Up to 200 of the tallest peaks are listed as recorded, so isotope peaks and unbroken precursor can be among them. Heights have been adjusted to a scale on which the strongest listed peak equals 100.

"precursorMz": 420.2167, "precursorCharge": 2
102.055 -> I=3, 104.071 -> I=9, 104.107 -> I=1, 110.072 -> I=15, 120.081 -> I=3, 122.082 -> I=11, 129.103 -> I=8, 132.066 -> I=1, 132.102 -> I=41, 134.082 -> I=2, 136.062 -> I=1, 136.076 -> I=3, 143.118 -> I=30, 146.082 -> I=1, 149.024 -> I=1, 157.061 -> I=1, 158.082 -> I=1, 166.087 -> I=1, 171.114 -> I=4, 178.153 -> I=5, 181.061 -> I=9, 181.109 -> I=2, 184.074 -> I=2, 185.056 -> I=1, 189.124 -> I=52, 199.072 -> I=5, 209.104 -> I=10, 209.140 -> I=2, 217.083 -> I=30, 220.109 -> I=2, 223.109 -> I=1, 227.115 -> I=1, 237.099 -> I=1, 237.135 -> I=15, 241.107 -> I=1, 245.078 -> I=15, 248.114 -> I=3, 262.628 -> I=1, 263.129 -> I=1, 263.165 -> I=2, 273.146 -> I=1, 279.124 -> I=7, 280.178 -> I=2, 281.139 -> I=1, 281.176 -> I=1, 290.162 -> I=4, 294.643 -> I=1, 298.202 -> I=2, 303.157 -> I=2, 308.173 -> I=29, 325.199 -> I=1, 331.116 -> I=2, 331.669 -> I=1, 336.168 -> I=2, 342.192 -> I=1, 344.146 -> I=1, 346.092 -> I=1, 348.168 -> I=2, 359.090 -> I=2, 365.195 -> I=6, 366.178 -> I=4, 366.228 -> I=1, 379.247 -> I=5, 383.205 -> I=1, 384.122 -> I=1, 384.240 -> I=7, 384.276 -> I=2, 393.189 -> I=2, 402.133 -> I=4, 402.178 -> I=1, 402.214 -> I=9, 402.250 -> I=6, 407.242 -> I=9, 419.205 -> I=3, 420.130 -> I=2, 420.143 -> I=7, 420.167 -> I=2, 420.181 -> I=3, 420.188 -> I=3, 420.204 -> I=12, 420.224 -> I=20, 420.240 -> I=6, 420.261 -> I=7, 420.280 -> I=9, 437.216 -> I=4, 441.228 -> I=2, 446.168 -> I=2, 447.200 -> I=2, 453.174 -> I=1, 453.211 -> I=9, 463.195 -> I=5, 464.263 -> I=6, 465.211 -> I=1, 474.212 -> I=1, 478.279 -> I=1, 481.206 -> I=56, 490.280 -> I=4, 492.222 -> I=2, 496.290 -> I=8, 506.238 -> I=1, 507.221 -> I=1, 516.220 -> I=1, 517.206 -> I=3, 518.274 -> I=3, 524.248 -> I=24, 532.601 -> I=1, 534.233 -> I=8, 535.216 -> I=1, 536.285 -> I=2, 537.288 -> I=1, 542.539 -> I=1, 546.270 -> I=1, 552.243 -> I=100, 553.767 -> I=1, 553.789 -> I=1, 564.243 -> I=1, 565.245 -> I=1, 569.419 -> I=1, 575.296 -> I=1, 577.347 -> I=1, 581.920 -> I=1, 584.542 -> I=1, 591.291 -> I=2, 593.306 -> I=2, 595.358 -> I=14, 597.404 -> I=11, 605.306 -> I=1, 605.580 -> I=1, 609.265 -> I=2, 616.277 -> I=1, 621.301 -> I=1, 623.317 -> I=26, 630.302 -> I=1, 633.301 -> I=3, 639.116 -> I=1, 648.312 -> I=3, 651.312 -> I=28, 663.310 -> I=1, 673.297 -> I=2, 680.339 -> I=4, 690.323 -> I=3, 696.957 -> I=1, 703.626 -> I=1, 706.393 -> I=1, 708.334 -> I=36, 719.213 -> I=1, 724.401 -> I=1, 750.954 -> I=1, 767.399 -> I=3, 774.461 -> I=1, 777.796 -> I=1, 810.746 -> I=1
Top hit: DEVHAVGL
Match confidence: 99%
Chemical formula: C36H58N10O13; Calculated mass: 838.4185 Da; Precursor mass error: +0.4 ppm; Bonds covered: 7 of 7; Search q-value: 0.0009; Measured neutral mass: 838.419 Da; Order not shown by the fragments: none
Fragment matches: b5 at 552.243, b4 at 481.206, y2 at 189.124, y1 at 132.102, b7 at 708.334, a2 at 217.083, internal-VHA at 308.173, b6 at 651.312, a6 at 623.317, a5 at 524.248, b2 at 245.078, internal-VH at 237.135, immonium H at 110.072, y6 at 595.358, internal-HA at 209.104, a4 at 453.211, internal-VHAV at 407.242, y5 at 496.290, b5-H2O at 534.233, internal-HAVG at 365.195, b4-H2O at 463.195, y2-H2O at 171.114, a7 at 680.339, internal-EVH at 366.178, internal-EVHA at 437.216, b7-H2O at 690.323, immonium E at 102.055, b6-H2O at 633.301, internal-HA-CO at 181.109, internal-VH-CO at 209.140, internal-EVH-H2O at 348.168, b4^2 at 241.107, b3 at 344.146, y7 at 724.401, y7-H2O at 706.393

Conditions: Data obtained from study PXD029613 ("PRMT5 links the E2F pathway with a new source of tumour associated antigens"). Source species: Homo sapiens. Immunopeptidomics of HLA class I peptides from HCT116 colon cancer cells treated with the PRMT5 inhibitor T1-44 or DMSO vehicle. The aim is to find retained-intron-derived peptides presented on MHC class I after PRMT5 inhibition. The peptides were analyzed without enzymatic digestion. The mass spectrometer was Orbitrap Fusion Lumos.